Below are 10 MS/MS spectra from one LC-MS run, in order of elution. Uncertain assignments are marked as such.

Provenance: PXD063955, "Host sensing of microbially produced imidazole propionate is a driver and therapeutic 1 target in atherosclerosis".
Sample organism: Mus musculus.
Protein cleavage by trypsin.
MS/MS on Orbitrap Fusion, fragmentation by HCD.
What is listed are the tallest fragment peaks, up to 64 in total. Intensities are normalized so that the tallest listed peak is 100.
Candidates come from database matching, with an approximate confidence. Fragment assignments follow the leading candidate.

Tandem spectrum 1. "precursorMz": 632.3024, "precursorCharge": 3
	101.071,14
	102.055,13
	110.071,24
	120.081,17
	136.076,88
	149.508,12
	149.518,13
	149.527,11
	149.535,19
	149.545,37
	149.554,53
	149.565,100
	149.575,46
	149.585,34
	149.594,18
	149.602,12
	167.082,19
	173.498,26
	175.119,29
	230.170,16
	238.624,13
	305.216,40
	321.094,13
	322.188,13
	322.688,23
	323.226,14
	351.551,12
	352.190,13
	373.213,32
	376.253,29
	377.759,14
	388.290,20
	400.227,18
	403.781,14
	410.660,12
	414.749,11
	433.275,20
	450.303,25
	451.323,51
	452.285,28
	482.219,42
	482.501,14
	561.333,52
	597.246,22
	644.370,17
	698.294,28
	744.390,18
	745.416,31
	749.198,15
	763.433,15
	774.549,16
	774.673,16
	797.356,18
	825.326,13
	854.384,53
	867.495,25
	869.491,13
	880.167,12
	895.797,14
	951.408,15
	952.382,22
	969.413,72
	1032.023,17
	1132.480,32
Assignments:
175.119	y1 +R
322.188	y2 +F
482.219	y3 +C[Carbamidomethyl]
597.246	y4 +D
698.294	y5 +T
797.356	y6 +V
854.384	y7 +G
969.413	y8 +N[Deamidated]
1132.480	y9 +Y
376.253	b1 +[TMTpro]-A
433.275	b2 +G
561.333	b3 +Q
763.433	b5 +TT
951.408	y8-H2O
952.382	y8-NH3
644.370	b4-H2O
745.416	b5-H2O
101.071	immonium Q
120.081	immonium F
136.076	immonium Y
305.216	intact tag
Putative peptide: [TMTpro]-AGQTTYN[Deamidated]GVTDC[Carbamidomethyl]FR - 90%
Mass error: +0.1 ppm
Matched intensity: 42%
Backbone bonds with an ion: 12 of 13
Protein: Electrogenic aspartate/glutamate antiporter SLC25A13, mitochondrial (Slc25a13, Q9QXX4)
Precursor neutral mass: 1893.885 Da
Order not shown by the fragments: none

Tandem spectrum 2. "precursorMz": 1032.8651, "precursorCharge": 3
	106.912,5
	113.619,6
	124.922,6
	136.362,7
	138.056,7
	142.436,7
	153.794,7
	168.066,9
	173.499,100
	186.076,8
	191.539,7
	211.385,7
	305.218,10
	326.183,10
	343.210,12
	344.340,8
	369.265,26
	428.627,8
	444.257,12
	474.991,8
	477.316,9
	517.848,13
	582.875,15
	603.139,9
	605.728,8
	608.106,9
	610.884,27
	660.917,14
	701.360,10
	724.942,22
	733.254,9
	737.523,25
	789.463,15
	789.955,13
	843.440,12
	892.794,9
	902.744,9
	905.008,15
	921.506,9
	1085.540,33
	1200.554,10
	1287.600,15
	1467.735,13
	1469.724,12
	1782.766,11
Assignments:
343.210	y3 +PAR
444.257	y4 +T
701.360	y6 +QE
843.440	y8 +AA
1085.540	y11 +GGQ
1200.554	y12 +N[Deamidated]
1287.600	y13 +S
737.523	b1 +[TMTpro]-K[TMTpro]
369.265	b1++
517.848	b4++ +PSL
610.884	b6++ +EG
724.942	b8++ +VE
789.463	b9++ +E
326.183	y3-NH3
305.218	intact tag
Putative peptide: [TMTpro]-K[TMTpro]PSLEGVEETESN[Deamidated]GGQAAQETPAR isolated at M+2 - 90%
Matched intensity: 41%
Backbone bonds with an ion: 12 of 23
Protein: Unconventional myosin-IXb (Myo9b, Q9QY06)
Precursor neutral mass: 3095.573 Da (M+2 peak)
Order not shown by the fragments: P2-L4, E5-G6, V7-E8, T10-E11, G14-Q16, Q19-E20, P22-R24

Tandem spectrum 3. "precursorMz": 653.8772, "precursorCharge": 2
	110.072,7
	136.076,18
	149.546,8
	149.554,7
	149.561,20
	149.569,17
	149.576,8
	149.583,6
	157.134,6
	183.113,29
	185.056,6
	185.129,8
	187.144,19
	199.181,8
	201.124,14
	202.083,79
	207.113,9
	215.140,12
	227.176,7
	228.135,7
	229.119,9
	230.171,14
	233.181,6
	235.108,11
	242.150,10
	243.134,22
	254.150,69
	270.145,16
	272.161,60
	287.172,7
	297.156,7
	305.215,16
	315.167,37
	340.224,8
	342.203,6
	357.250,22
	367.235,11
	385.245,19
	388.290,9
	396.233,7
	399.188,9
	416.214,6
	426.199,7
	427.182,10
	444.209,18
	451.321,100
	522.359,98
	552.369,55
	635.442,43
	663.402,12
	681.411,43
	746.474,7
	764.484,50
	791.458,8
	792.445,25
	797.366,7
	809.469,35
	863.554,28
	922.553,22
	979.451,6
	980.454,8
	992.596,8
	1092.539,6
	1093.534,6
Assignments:
451.321	y1 +K[TMTpro]
522.359	y2 +A
635.442	y3 +I
764.484	y4 +E
863.554	y5 +V
992.596	y6 +E
202.083	b2 +SN
315.167	b3 +L
444.209	b4 +E
746.474	y4-H2O
185.056	b2-NH3
297.156	b3-H2O
426.199	b4-H2O
427.182	b4-NH3
287.172	a3
416.214	a4
342.203	internal-LEV
305.215	intact tag
Putative peptide: SNLEVEIAK[TMTpro] - 99%
Mass error: -5.1 ppm
Matched intensity: 42%
Backbone bonds with an ion: 7 of 8
Protein: CD2-associated protein (Cd2ap, Q9JLQ0)
Precursor neutral mass: 1305.740 Da
Order not shown by the fragments: S1-N2

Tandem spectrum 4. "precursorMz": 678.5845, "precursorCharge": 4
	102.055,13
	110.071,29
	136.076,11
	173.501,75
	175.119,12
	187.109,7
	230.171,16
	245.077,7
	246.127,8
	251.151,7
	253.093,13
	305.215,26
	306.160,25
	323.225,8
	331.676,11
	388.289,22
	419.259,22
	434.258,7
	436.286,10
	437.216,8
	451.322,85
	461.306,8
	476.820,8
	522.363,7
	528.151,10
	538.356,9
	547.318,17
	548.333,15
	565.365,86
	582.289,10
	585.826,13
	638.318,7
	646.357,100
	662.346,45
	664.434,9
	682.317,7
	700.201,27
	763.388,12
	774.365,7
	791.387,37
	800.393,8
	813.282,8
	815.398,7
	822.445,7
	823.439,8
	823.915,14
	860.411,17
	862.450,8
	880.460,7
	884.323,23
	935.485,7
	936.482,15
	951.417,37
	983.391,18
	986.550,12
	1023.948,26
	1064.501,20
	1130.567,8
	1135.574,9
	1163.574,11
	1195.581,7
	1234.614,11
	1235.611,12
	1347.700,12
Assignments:
451.322	y1 +K[TMTpro]
565.365	y2 +N
664.434	y3 +V
682.317	y9++
823.915	y12++ +VAL
880.460	y13++ +I
419.259	b1 +[TMTpro]-N
547.318	b2 +Q
662.346	b3 +D
791.387	b4 +E
951.417	b5 +C[Carbamidomethyl]
1064.501	b6 +I
1163.574	b7 +V
1234.614	b8 +A
1347.700	b9 +L
800.393	b11++ +HD
1023.948	b15++
548.333	y2-NH3
815.398	y12-NH3++
763.388	a4
1135.574	a7
245.077	internal-DE
251.151	internal-LH
253.093	internal-HD
437.216	internal-ALHD
528.151	internal-HDC[Carbamidomethyl]N[Deamidated]
102.055	immonium E
110.071	immonium H
305.215	intact tag
1235.611	b8 iso1
Putative peptide: [TMTpro]-NQDEC[Carbamidomethyl]IVALHDC[Carbamidomethyl]N[Deamidated]GDVNK[TMTpro] isolated at M+1 - 90%
Matched intensity: 53%
Backbone bonds with an ion: 13 of 17
Protein: Ubiquitin-associated protein 2 (Ubap2, Q91VX2)
Precursor neutral mass: 2710.309 Da (M+1 peak)
Order not shown by the fragments: H10-D11, C12-D15

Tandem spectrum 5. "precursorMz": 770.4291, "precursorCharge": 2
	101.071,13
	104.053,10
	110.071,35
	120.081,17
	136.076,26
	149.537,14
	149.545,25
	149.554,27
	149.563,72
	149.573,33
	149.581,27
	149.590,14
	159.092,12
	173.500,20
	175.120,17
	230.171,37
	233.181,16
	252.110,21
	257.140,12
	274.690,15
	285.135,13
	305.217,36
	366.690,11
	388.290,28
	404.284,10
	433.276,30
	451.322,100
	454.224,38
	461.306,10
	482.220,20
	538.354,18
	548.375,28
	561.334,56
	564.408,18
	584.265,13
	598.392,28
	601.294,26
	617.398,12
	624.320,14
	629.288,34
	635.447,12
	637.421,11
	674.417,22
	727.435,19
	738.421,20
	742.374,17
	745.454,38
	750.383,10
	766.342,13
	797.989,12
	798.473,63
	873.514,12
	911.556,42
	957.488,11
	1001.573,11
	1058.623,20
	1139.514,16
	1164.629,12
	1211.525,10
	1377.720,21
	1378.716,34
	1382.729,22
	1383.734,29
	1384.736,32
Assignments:
451.322	y1 +K[TMTpro]
598.392	y2 +F
727.435	y3 +E
798.473	y4 +A
911.556	y5 +I
1058.623	y6 +F
482.220	b4
629.288	b5 +F
742.374	b6 +I
454.224	a4
601.294	a5
104.053	immonium M
110.071	immonium H
120.081	immonium F
305.217	intact tag
Putative peptide: MVNHFIAEFK[TMTpro] - 90%
Mass error: +12.7 ppm
Matched intensity: 33%
Backbone bonds with an ion: 6 of 9
Protein: Heat shock cognate 71 kDa protein (Hspa8, P63017)
Precursor neutral mass: 1538.844 Da
Order not shown by the fragments: M1-H4

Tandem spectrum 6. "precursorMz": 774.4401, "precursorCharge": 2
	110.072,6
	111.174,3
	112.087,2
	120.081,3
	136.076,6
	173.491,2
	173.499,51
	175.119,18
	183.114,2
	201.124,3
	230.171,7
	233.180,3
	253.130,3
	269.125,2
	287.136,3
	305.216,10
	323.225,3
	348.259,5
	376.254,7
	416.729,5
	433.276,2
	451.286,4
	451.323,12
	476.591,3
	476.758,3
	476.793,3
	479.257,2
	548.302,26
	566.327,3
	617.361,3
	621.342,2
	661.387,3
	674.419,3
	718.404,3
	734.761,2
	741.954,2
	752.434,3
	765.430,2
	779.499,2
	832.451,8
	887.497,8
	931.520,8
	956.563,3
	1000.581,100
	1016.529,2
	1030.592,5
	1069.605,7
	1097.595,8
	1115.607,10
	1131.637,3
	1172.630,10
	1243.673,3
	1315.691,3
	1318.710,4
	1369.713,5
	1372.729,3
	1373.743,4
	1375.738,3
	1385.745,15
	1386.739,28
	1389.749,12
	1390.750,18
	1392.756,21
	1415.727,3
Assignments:
175.119	y1 +R
617.361	y5
887.497	y9
1000.581	y10 +L
1115.607	y11 +N[Deamidated]
1172.630	y12 +G
376.254	b1 +[TMTpro]-A
433.276	b2 +G
548.302	b3 +N[Deamidated]
661.387	b4 +L
718.404	b5 +G
832.451	b7 +GG
931.520	b8 +V
1030.592	b9 +V
1131.637	b10 +T
287.136	y2-NH3
1097.595	y11-H2O
348.259	a1
765.430	precursor-H2O++
183.114	internal-VT-H2O
201.124	internal-VT
112.087	immonium R-NH3
305.216	intact tag
Putative peptide: [TMTpro]-AGN[Deamidated]LGGGVVTIER - 99%
Mass error: +1.1 ppm
Matched intensity: 48%
Backbone bonds with an ion: 10 of 12
Protein: Large ribosomal subunit protein eL22 (Rpl22, P67984)
Precursor neutral mass: 1546.866 Da
Order not shown by the fragments: I11-E12

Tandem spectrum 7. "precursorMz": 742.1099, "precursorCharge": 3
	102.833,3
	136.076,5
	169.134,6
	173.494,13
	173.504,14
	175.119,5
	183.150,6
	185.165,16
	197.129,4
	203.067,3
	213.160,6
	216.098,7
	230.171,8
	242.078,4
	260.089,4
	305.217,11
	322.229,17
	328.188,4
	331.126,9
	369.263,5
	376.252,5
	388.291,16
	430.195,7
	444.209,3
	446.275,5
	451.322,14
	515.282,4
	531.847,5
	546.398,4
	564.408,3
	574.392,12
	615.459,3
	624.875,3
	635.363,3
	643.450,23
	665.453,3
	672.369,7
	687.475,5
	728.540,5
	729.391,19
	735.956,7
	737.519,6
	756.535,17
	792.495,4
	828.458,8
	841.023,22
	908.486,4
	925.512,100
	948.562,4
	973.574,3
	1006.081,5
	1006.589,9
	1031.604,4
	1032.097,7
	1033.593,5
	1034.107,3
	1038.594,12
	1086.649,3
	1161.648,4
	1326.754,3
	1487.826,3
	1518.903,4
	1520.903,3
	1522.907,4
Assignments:
451.322	y1 +K[TMTpro]
564.408	y2 +L
665.453	y3 +T
1161.648	y7
737.519	b1 +[TMTpro]-K[TMTpro]
369.263	b1++
531.847	b4++ +PLD
624.875	b6++ +GE
546.398	y2-H2O
136.076	immonium Y
305.217	intact tag
Putative peptide: [TMTpro]-K[TMTpro]PLDGEYFTLK[TMTpro] isolated at M+1 - 75%
Precursor neutral mass: 2223.308 Da (M+1 peak)

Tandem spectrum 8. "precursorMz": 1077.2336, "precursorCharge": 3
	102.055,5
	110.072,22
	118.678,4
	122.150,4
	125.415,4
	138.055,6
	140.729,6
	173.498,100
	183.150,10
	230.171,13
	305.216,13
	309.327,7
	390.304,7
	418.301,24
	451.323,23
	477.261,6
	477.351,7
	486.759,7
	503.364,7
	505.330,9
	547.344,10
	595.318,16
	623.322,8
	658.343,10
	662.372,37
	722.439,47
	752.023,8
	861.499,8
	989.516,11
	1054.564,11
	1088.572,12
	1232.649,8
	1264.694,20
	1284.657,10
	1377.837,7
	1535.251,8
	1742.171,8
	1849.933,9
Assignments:
451.323	y1 +K[TMTpro]
722.439	y4 +PSS
1054.564	y7 +C[Carbamidomethyl]AT
1264.694	y9 +PI
418.301	b1 +[TMTpro]-L
547.344	b2 +E
662.372	b3 +D
989.516	b6 +PTE
390.304	a1
102.055	immonium E
110.072	immonium H
305.216	intact tag
Putative peptide: [TMTpro]-LEDPTEVTSGLSFFHPIC[Carbamidomethyl]ATPSSK[TMTpro] isolated at M+1 - 90%
Matched intensity: 43%
Backbone bonds with an ion: 8 of 23
Protein: Chromosome-associated kinesin KIF4 (Kif4, P33174)
Precursor neutral mass: 3228.679 Da (M+1 peak)
Order not shown by the fragments: P4-E6, V7-H15, P16-I17, C18-T20, P21-S23

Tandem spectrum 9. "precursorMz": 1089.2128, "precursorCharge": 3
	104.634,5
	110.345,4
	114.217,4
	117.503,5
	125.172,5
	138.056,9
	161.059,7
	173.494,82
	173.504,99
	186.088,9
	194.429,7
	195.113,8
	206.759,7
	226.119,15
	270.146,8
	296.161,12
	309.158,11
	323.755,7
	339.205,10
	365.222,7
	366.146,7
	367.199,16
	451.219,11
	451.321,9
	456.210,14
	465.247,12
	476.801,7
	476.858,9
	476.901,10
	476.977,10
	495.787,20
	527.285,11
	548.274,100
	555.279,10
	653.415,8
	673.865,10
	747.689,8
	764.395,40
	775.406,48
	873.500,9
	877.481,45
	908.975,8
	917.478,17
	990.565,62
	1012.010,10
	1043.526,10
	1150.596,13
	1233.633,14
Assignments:
451.219	y4
548.274	y5 +P
465.247	b1 +[TMTpro]-C[Carbamidomethyl]
764.395	b4 +LGE
877.481	b5 +L
990.565	b6 +I
1150.596	b7 +C[Carbamidomethyl]
1233.633	b8-H2O
226.119	internal-PAG
270.146	internal-PTA
296.161	internal-PPT
367.199	internal-APPT
456.210	internal-PAGTE
555.279	internal-PAGTEV
Putative peptide: [TMTpro]-C[Carbamidomethyl]LGELIC[Carbamidomethyl]TLNAANVPAGTEVVC[Carbamidomethyl]APPTAY - 90%
Mass error: +0.4 ppm
Matched intensity: 43%
Backbone bonds with an ion: 7 of 27
Protein: Triosephosphate isomerase (Tpi1, P17751)
Precursor neutral mass: 3264.617 Da
Peptide ends: one end was not made by the enzyme
Order not shown by the fragments: L2-E4, T8-A23, P25-Y28

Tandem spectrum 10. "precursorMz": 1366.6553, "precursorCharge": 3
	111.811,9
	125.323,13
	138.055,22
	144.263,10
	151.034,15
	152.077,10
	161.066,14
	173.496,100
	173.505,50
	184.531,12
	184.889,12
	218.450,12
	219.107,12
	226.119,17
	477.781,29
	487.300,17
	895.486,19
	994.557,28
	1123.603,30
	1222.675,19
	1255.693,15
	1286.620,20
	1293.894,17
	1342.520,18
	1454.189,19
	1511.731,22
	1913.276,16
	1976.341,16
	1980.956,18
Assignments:
487.300	y5
1286.620	y11
1511.731	y14 +PGA
895.486	b5
994.557	b6 +V
1123.603	b7 +E
1222.675	b8 +V
226.119	internal-PGA
Putative peptide: [TMTpro]-IYEGQVEVN[Deamidated]GGEYNVESIDGQPGAFTC[Carbamidomethyl]YLDAGLAR isolated at M+1 - 35%; alternatively [TMTpro]-IYEGQVEVNGGEYN[Deamidated]VESIDGQPGAFTC[Carbamidomethyl]YLDAGLAR isolated at M+1 - 10%; alternatively [TMTpro]-IYEGQVEVNGGEYNVESIDGQPGAFTC[Carbamidomethyl]YLDAGLAR isolated at M+2 - 5%
A deamidated peptide is hard to tell from a heavier isotope of the unmodified one.
Precursor neutral mass: 4096.944 Da (M+1 peak)